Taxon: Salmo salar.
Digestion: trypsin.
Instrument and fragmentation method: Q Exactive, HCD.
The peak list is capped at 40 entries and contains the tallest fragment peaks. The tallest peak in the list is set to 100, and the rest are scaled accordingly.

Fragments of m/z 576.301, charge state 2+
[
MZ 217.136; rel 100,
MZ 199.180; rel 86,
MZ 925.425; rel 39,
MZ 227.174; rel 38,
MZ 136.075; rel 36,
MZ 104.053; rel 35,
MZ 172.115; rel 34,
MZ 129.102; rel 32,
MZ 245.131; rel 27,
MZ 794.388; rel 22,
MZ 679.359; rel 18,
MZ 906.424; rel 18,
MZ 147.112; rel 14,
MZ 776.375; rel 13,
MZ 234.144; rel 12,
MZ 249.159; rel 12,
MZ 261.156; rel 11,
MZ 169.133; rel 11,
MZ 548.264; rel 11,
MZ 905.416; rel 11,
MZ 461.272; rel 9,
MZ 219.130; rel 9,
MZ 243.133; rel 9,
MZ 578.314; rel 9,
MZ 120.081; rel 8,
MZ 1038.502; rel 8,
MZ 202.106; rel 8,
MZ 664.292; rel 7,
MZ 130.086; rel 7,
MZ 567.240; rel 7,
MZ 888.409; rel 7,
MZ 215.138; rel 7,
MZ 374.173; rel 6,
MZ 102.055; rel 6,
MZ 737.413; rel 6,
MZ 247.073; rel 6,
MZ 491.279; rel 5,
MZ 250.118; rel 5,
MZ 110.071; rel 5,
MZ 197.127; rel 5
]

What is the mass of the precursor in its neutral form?
Evaluating 2 × (m/z − 1.00728) gives 1150.587 Da.

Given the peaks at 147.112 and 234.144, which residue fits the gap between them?
A gap of 87.032 fits serine (S), residue mass 87.032.

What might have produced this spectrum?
{"ILMDTSGSISK": "99%"}

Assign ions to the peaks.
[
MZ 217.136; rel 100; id LM-CO internal,
MZ 199.180; rel 86; id a2,
MZ 925.425; rel 39; id y9,
MZ 227.174; rel 38; id b2,
MZ 136.075; rel 36; id ?,
MZ 104.053; rel 35; id imm. M,
MZ 172.115; rel 34; id ?,
MZ 129.102; rel 32; id y1-H2O,
MZ 245.131; rel 27; id LM internal,
MZ 794.388; rel 22; id y8,
MZ 679.359; rel 18; id y7,
MZ 906.424; rel 18; id ?,
MZ 147.112; rel 14; id y1,
MZ 776.375; rel 13; id y8-H2O,
MZ 234.144; rel 12; id y2,
MZ 249.159; rel 12; id ?,
MZ 261.156; rel 11; id ?,
MZ 169.133; rel 11; id ?,
MZ 548.264; rel 11; id ?,
MZ 905.416; rel 11; id ?,
MZ 461.272; rel 9; id ?,
MZ 219.130; rel 9; id ?,
MZ 243.133; rel 9; id ?,
MZ 578.314; rel 9; id y6,
MZ 120.081; rel 8; id ?,
MZ 1038.502; rel 8; id y10,
MZ 202.106; rel 8; id ?,
MZ 664.292; rel 7; id ?,
MZ 130.086; rel 7; id y1-NH3,
MZ 567.240; rel 7; id ?,
MZ 888.409; rel 7; id ?,
MZ 215.138; rel 7; id ?,
MZ 374.173; rel 6; id ?,
MZ 102.055; rel 6; id ?,
MZ 737.413; rel 6; id ?,
MZ 247.073; rel 6; id MD internal,
MZ 491.279; rel 5; id y5,
MZ 250.118; rel 5; id ?,
MZ 110.071; rel 5; id ?,
MZ 197.127; rel 5; id ?
]

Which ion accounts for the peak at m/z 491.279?
That's y5 at m/z 491.279, in other words the last 5 residues (GSISK), charge 1+.

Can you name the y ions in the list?
y1, y2, y5, y6, y7, y8, y9 and y10.

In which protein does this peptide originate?
C3/C5 convertase (si:ch1073-280e3.1, A0A1S3NRD5), residues 297 to 307.

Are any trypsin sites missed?
It has none.